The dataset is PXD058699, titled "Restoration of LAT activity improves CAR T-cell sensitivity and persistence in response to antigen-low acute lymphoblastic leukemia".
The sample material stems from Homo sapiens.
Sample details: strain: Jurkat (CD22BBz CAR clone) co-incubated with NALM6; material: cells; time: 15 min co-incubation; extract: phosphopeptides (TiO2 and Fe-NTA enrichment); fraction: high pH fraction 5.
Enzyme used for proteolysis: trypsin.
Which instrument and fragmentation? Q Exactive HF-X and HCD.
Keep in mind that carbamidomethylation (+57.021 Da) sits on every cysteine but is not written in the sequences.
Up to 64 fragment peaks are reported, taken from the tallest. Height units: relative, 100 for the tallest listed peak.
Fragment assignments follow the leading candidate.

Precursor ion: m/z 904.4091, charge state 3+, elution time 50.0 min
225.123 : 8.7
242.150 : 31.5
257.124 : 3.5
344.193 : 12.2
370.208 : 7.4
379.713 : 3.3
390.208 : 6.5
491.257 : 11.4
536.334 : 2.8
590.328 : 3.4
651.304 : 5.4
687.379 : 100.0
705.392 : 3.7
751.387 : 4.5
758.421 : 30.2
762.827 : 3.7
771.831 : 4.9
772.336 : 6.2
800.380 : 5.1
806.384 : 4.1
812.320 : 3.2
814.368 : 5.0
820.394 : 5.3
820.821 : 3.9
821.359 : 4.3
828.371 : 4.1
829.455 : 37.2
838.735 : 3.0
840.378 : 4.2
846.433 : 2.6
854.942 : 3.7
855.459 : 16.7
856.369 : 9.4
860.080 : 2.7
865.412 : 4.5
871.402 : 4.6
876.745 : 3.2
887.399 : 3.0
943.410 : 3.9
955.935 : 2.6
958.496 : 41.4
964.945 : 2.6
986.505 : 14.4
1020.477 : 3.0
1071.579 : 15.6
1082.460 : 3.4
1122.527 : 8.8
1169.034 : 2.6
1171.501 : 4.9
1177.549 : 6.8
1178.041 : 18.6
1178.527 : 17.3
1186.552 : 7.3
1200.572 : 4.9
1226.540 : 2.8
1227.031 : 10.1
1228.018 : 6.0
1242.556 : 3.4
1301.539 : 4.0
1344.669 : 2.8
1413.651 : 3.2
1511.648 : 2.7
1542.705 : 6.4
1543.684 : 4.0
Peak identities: 390.208 -> y4 | 491.257 -> y5 +T | 590.328 -> y6 +V | 687.379 -> y7 +P | 344.193 -> y7 2+ | 758.421 -> y8 +A | 379.713 -> y8 2+ | 829.455 -> y9 +A | 958.496 -> y10 +E | 1071.579 -> y11 +I | 1344.669 -> y14 +SGE | 1171.501 -> y22 2+ | 242.150 -> b2 +IQ | 370.208 -> b3 +Q | 814.368 -> b7 | 943.410 -> b8 +E | 820.821 -> b14 2+ | 1122.527 -> y22-H3PO4 2+ | 1186.552 -> y23-H3PO4 2+ | 1226.540 -> y23-H2O 2+ | 1227.031 -> y23-NH3 2+ | 225.123 -> b2-NH3 | 771.831 -> b14-H3PO4 2+ | 812.320 -> b14-NH3 2+ | 828.371 -> b15-H3PO4 2+ | 257.124 -> internal QQ | 772.336 -> b14-H3PO4 2+ isotope
Ranked matches:
1. IQQGEEEEKES[Phospho]SGEIEAAPVTGTGR	moderate, 80%
2. IQQGEEEEKESS[Phospho]GEIEAAPVTGTGR	very weak, 20%
Same sequence; the site is what is uncertain.
Protein match: HEAT repeat-containing protein 6 (HEATR6, Q6AI08)
Residues: 326-350
Measured neutral mass: 2710.205 Da